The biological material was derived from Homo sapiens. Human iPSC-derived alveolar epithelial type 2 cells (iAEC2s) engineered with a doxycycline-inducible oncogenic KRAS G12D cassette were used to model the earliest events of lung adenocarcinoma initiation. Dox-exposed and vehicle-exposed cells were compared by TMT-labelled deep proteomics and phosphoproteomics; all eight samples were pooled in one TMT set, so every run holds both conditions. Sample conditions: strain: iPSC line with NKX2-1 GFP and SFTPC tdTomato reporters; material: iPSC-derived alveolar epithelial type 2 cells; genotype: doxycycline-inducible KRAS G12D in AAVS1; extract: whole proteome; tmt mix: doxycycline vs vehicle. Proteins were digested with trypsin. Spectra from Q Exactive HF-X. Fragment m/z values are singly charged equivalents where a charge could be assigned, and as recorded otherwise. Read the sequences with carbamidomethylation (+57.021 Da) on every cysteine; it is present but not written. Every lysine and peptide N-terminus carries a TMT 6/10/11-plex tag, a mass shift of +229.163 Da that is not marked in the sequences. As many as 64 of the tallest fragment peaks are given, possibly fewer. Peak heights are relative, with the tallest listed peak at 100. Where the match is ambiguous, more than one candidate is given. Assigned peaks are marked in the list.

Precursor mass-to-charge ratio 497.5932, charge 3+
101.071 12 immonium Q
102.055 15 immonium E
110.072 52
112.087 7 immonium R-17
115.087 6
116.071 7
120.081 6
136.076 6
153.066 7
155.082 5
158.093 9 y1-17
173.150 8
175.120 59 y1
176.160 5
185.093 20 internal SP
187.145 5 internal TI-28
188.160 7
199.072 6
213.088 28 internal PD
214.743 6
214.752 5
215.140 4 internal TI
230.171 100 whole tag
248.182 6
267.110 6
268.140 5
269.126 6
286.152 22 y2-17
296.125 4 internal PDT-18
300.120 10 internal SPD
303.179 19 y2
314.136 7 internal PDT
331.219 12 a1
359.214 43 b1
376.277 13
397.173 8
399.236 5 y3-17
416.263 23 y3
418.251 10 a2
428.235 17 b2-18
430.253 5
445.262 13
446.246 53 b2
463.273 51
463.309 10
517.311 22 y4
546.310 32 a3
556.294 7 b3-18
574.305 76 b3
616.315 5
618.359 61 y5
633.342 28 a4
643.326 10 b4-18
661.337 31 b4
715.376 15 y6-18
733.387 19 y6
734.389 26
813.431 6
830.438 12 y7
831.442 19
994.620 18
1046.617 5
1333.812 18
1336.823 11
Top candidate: ESQSPDTTIQR
Assignment confidence: near certain, 99%
Other candidates: none found
Modifications: only the fixed ones
Molecular formula: C58[13C]4H104N17[15N]O24
Explained intensity: 69%
Bonds covered: 10 of 10
Taxon: Homo sapiens
Precursor neutral mass: 1489.758 Da
Order not fixed by the main ion series: none